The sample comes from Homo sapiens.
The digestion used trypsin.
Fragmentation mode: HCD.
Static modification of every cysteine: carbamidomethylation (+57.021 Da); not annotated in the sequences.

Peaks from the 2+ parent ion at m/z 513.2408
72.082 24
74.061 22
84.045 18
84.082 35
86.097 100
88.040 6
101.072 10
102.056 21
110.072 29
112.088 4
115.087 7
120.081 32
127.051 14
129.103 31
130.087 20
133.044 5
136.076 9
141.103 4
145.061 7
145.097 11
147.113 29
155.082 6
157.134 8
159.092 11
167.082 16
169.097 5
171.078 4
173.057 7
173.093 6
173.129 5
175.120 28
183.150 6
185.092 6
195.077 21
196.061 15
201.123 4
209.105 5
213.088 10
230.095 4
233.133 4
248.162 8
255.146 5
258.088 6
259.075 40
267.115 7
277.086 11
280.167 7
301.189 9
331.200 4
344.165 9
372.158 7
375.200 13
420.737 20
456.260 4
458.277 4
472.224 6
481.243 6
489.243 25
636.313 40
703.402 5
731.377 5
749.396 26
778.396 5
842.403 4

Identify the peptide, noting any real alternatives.
EM(ox)IFNAER - 0.99

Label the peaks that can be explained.
84.045 [imm E-H2O], 86.097 [imm L/I], 102.056 [a1+], 112.088 [imm R-NH3], 120.081 [imm F], 175.120 [y1+], 213.088 [b2-CH4SO+], 259.075 [b2-H2O+], 277.086 [b2+], 372.158 [b3-H2O+], 375.200 [y3+], 481.243 [p-CH4SO++], 489.243 [y4+], 636.313 [y5+], 749.396 [y6+]

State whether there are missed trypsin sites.
It has none.

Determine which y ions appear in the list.
y1, y3, y4, y5 and y6.

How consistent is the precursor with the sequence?
Calc. m/z 513.2397, error +2.2 ppm.

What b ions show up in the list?
b2.